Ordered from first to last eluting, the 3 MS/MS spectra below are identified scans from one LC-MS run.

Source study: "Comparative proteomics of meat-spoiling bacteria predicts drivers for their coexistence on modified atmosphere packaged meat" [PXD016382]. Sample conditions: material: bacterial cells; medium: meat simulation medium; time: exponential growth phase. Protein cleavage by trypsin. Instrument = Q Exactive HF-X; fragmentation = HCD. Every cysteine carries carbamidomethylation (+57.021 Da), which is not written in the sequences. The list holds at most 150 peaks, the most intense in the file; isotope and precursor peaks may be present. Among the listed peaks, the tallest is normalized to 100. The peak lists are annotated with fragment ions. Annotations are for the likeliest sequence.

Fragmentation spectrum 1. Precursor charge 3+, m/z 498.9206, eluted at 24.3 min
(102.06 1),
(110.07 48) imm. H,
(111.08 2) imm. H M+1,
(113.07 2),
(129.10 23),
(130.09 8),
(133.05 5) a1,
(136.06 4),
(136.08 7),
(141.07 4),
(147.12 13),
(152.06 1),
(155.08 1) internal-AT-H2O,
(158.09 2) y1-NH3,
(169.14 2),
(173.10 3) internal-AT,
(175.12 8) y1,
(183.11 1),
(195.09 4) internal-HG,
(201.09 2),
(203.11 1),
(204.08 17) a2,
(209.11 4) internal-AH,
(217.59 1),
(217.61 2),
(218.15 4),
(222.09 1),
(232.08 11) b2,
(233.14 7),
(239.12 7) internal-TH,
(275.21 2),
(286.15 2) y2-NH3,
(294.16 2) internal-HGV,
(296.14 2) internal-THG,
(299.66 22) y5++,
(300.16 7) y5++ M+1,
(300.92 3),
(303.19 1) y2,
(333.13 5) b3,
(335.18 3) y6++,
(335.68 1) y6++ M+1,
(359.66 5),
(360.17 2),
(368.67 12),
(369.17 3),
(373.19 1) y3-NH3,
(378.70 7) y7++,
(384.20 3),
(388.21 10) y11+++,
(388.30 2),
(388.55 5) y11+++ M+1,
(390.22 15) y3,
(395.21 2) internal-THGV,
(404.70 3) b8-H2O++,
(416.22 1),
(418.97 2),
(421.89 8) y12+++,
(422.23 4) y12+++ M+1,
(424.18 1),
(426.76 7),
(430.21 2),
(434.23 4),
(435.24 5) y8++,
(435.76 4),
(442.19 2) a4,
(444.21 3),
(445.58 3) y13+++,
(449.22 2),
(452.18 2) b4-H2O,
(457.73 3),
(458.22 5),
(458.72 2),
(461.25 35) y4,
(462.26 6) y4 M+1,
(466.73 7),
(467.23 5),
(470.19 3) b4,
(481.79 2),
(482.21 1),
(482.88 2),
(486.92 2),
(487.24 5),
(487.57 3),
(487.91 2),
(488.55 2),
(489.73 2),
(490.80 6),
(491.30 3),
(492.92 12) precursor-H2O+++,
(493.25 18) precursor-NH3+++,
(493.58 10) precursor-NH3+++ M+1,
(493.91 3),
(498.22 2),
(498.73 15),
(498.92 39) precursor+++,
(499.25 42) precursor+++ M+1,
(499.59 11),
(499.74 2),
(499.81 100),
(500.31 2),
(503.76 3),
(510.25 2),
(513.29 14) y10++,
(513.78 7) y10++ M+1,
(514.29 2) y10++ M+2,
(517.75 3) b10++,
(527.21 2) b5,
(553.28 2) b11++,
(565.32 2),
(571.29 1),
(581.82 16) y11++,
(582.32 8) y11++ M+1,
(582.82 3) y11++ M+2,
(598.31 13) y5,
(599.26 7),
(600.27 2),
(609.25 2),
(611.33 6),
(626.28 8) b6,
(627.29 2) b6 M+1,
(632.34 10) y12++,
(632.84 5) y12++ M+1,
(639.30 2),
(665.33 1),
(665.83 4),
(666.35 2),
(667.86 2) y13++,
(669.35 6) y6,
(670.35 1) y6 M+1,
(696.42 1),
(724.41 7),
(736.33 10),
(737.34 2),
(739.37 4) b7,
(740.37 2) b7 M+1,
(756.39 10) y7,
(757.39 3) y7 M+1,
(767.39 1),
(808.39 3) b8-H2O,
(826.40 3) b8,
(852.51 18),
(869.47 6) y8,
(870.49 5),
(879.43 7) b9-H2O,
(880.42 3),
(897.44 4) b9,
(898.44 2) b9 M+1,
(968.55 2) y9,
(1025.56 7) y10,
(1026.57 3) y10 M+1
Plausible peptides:
1) CATHGVLSAHASQR [very strong, 99%]
Mass error: +16.2 ppm; Species: Brochothrix thermosphacta; Measured neutral mass: 1493.740 Da; Peptide ends: one end was not made by the enzyme

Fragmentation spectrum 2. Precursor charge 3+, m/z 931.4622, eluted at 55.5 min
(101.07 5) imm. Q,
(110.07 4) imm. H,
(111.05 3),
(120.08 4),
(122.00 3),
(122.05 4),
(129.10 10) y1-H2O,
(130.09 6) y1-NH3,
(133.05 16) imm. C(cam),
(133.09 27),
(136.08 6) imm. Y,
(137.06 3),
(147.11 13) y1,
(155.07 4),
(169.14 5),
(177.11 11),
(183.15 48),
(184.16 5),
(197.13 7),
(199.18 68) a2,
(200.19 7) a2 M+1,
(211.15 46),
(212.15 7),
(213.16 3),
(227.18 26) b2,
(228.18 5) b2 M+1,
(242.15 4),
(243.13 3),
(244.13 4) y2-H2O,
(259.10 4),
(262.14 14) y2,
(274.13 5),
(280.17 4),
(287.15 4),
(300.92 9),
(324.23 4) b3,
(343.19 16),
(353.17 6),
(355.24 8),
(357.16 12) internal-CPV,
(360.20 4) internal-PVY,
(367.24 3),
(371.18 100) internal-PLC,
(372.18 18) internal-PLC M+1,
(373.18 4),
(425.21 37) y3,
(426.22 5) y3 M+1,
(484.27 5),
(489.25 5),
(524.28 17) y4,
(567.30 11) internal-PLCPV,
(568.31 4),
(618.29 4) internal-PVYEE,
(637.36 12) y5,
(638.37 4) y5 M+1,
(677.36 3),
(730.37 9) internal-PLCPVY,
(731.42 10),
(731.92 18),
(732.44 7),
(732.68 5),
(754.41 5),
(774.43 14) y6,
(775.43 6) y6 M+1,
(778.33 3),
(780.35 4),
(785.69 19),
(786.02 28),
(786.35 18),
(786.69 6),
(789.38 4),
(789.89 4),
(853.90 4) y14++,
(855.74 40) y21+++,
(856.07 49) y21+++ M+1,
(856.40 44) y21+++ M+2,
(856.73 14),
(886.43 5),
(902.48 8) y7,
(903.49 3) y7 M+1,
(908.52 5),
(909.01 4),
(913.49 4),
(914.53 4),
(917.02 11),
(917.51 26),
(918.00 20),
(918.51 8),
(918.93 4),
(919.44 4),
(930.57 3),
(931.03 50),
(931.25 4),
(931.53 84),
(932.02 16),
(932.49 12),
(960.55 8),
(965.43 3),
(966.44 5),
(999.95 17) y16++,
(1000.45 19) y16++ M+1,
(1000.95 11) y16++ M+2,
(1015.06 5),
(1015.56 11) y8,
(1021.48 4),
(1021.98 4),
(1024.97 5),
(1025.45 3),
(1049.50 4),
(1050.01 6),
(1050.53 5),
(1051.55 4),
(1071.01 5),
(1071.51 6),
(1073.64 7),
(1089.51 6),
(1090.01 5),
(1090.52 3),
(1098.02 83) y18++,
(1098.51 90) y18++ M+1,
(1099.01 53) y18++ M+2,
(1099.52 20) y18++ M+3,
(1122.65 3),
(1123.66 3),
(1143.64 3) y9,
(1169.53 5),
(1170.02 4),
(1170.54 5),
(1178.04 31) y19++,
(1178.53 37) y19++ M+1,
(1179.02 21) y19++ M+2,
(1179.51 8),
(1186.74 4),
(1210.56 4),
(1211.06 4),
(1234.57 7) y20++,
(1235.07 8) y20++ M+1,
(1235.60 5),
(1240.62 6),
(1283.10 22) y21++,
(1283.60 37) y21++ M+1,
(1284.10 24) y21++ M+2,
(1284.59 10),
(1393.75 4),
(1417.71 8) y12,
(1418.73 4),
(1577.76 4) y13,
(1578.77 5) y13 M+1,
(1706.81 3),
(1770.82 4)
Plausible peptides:
1) IIPLCPVYEECGGCQLQHLVYDK at M+1 [very strong, 99%]
Measured neutral mass: 2791.365 Da (M+1 peak)

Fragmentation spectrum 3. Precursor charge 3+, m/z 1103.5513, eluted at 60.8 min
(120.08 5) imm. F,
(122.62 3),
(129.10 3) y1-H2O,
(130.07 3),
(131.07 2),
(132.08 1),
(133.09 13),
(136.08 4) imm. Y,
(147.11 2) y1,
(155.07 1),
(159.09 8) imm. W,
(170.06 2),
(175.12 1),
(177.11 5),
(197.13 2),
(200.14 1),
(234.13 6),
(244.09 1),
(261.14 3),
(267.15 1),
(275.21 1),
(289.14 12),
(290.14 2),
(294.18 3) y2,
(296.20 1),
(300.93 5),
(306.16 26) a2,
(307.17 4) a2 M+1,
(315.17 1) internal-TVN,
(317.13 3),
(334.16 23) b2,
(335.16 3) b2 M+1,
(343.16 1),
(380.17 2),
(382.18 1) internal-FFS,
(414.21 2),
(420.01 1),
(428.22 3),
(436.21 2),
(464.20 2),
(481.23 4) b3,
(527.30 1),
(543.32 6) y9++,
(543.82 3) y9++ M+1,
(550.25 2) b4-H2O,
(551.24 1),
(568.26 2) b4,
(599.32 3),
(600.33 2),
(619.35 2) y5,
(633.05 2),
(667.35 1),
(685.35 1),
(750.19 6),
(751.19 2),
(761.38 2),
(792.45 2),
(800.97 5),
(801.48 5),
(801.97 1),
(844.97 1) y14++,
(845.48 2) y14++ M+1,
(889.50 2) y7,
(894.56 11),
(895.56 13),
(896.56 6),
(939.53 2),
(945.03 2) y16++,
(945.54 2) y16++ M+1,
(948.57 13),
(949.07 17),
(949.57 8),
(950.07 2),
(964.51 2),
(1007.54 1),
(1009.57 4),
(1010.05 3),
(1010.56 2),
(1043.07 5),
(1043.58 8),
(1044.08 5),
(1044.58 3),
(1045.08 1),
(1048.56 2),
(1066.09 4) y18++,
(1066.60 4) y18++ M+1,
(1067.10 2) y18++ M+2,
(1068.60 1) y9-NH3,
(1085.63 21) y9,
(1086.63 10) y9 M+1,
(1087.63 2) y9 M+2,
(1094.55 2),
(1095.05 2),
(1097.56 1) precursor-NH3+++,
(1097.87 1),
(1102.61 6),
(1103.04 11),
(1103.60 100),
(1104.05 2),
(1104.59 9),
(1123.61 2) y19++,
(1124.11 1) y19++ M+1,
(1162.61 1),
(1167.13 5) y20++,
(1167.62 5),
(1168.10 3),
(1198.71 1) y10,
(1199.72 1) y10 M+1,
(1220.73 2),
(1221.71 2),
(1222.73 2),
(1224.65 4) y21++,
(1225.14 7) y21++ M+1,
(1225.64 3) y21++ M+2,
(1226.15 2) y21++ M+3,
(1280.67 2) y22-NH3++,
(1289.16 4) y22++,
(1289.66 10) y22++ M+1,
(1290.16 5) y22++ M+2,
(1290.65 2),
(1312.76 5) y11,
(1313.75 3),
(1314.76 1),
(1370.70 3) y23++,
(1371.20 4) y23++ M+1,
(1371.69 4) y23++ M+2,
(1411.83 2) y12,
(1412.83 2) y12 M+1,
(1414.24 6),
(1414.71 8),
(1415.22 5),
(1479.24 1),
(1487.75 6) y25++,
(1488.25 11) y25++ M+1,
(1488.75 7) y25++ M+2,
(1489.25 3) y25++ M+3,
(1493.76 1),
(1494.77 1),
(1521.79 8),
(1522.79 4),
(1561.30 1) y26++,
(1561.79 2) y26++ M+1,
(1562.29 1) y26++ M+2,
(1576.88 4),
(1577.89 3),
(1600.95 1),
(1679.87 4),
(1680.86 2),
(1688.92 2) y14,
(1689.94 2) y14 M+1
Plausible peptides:
1) WFFSYEDSDIETVNYVNIPVNRPVEFK at M+1 [very strong, 99%]
Species: Brochothrix thermosphacta; Measured neutral mass: 3307.632 Da (M+1 peak)